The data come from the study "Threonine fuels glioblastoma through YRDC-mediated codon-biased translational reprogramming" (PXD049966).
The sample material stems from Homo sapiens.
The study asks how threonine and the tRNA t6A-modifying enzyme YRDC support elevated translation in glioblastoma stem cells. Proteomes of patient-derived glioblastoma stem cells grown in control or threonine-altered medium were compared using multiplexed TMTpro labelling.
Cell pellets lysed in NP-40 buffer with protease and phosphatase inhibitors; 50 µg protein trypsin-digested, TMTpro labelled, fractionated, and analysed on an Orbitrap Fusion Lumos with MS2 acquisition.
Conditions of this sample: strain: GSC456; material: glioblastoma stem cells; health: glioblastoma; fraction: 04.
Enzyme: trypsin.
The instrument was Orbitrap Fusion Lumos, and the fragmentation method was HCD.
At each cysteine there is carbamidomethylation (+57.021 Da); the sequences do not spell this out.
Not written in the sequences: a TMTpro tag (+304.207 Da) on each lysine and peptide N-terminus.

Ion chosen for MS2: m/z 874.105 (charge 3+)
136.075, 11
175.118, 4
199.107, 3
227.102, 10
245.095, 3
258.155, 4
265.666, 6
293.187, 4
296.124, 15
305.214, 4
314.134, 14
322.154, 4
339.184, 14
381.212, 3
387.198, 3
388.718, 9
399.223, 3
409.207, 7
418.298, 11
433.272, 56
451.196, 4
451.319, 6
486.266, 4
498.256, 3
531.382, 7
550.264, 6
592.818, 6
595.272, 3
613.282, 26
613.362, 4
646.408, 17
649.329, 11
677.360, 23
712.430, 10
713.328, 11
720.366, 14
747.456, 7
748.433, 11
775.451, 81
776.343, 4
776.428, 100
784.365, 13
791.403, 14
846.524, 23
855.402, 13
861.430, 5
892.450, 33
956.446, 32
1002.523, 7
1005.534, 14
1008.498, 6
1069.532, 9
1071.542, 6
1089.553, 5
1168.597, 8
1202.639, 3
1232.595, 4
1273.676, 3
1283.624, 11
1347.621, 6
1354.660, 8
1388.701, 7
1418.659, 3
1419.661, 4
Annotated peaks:
175.118  y1
322.154  y2
451.196  y3
550.264  y4
713.328  y5
784.365  y6
855.402  y7
956.446  y8
1069.532  y9
1232.595  y10
1347.621  y11
1418.659  y12
433.272  b1
677.360  b3
776.428  b4
1002.523  b6
1089.553  b7
1202.639  b8
1273.676  b9
1388.701  b10
258.155  y2-CH4SO
387.198  y3-CH4SO
486.266  y4-CH4SO
649.329  y5-CH4SO
720.366  y6-CH4SO
791.403  y7-CH4SO
892.450  y8-CH4SO
1005.534  y9-CH4SO
1168.597  y10-CH4SO
1283.624  y11-CH4SO
1354.660  y12-CH4SO
613.362  b3-CH4SO
712.430  b4-CH4SO
1071.542  b7-H2O
748.433  a4
199.107  internal-PE-CO
227.102  internal-PE
245.095  internal-PM(ox)
296.124  internal-PES-H2O
314.134  internal-PES
498.256  internal-PESLA
613.282  internal-PESLAD
136.075  immonium Y
305.214  whole tag
1419.661  y12+i
Candidate: QPM(ox)VPESLADYITAAYVEM(ox)R - very strong, 99%
PTMs: oxidation on M3 and oxidation on M19
Explained intensity: 72%
Protein: DNA replication licensing factor MCM7 (MCM7, P33993)
Position in protein: 570-589
Organism: Homo sapiens